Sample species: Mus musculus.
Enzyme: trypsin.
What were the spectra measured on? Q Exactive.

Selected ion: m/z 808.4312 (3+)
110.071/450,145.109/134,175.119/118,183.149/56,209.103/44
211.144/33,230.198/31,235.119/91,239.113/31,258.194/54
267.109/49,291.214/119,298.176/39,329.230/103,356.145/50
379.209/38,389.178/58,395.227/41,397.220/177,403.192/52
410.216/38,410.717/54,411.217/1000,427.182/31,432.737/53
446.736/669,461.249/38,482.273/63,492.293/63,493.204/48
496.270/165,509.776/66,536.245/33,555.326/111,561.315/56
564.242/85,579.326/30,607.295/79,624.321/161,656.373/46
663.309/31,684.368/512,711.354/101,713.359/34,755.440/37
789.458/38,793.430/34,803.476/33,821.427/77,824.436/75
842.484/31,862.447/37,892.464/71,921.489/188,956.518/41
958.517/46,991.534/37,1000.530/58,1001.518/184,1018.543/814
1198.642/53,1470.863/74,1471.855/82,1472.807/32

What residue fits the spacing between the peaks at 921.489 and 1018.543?
The distance between the peaks is 97.054, which fits the residue mass of proline (P), 97.053.

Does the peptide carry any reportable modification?
Affirmative: an iTRAQ 4-plex tag on the N-terminus.

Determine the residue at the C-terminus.
R (arginine).

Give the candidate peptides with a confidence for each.
(itraq4)-IAPEEHAVLVSDPPLSPHTNR (99%)

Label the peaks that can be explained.
imm. H at 110.071 | intact tag at 145.109 | y1+ at 175.119 | int PL-CO at 183.149 | int HA at 209.103 | int PL at 211.144 | a1+ at 230.198 | int PH at 235.119 | int HT at 239.113 | b1+ at 258.194 | int EH at 267.109 | int PLS at 298.176 | b2+ at 329.230 | int PEE at 356.145 | int PPLS at 395.227 | b6++ at 411.217 | int APEE at 427.182 | b7++ at 446.736 | y8++ at 461.249 | int PEEH at 493.204 | b8++ at 496.270 | y9++ at 509.776 | b4+ at 555.326 | int PEEHA at 564.242 | y5-NH3+ at 607.295 | y5+ at 624.321 | a5+ at 656.373 | int PEEHAV at 663.309 | b5+ at 684.368 | y6+ at 711.354 | a6+ at 793.430 | b6+ at 821.427 | y7+ at 824.436 | b7+ at 892.464 | y8+ at 921.489 | b8+ at 991.534 | y9-H2O+ at 1000.530 | y9-NH3+ at 1001.518 | y9+ at 1018.543

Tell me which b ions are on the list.
b1, b2, b4, b5, b6, b7 and b8.

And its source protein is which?
Actin-like protein 7A (Actl7a, Q9QY84), residues 165 to 185.

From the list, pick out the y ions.
y1, y5, y6, y7, y8 and y9.